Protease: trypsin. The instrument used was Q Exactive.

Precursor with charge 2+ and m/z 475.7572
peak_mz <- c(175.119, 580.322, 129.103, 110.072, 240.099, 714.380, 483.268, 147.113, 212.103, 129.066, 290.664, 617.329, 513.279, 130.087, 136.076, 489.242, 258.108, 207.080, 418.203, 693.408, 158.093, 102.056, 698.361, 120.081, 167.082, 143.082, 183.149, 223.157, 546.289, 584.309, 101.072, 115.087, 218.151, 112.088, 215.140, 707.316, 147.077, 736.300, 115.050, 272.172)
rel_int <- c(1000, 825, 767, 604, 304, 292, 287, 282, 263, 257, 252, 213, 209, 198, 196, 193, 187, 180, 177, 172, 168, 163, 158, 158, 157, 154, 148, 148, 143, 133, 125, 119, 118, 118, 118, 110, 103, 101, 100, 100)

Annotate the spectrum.
101.072 (imm Q); 102.056 (a1); 112.088 (imm R-NH3); 158.093 (y1-NH3); 175.119 (y1); 240.099 (b2-H2O); 258.108 (b2); 272.172 (y2); 290.664 (y5(2+)); 483.268 (y4); 580.322 (y5); 693.408 (y6)

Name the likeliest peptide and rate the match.
EQLPPNPR
Match confidence: 0.99
Alternative assignments: -

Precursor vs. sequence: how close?
Calculated m/z: 475.7563; error: +1.8 ppm.

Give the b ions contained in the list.
b2.